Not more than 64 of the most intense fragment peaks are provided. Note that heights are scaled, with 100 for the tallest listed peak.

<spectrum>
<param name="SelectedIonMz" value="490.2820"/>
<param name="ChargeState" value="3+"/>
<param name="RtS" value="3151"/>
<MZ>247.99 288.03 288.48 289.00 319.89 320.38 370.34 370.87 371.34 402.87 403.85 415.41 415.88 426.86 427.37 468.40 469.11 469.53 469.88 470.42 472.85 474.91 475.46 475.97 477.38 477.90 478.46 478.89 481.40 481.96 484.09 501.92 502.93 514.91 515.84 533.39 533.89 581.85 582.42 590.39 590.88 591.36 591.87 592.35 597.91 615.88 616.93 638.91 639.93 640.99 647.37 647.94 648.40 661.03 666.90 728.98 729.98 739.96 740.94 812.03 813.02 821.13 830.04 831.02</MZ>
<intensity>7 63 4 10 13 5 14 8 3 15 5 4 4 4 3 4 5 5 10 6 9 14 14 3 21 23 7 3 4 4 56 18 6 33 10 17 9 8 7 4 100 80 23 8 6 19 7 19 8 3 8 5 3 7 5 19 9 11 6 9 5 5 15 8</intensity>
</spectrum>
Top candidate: [+229.1629]-GLDTLTHVDLR
Confidence: 0.99
Competing matches: none in contention
Mods: a TMT 6/10/11-plex tag on the N-terminus
Calculated mass: 1467.8248 Da
Error: -0.4 ppm
Bond coverage: 7 of 10
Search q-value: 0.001
From protein: Leucine-rich repeat LGI family member 4 (LGI4, Q8N135)
Protein positions: 146-156
Organism: Homo sapiens
Observed mass: 1467.824 Da
Residues whose order the peaks leave open: G1-D3, L10-R11
Marked peaks: b9²⁺ (590.88), b3 (514.91), y8²⁺ (477.90), y5 (638.91), b4 (615.88), b5 (728.98), y4 (501.92), b8²⁺ (533.39), b6 (830.04), y3 (402.87), b7-H2O²⁺ (474.91), y6²⁺ (370.34), y5²⁺ (319.89), y6 (739.96), b3 isotope (515.84), b5 isotope (729.98), b6-H2O (812.03), y5 isotope (639.93), b6 isotope (831.02), b4 isotope (616.93), y6 isotope (740.94), b4-H2O (597.91), y4 isotope (502.93), y3 isotope (403.85), b6-H2O isotope (813.02), y7²⁺ (426.86)

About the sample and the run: The biological material was derived from Homo sapiens. The sample: material: lens capsule; fraction: 21% acetonitrile elution step. Protein cleavage by trypsin. Instrument: Orbitrap Fusion; fragmentation: CID. MS2 resolution: low (0.5 m/z tolerance).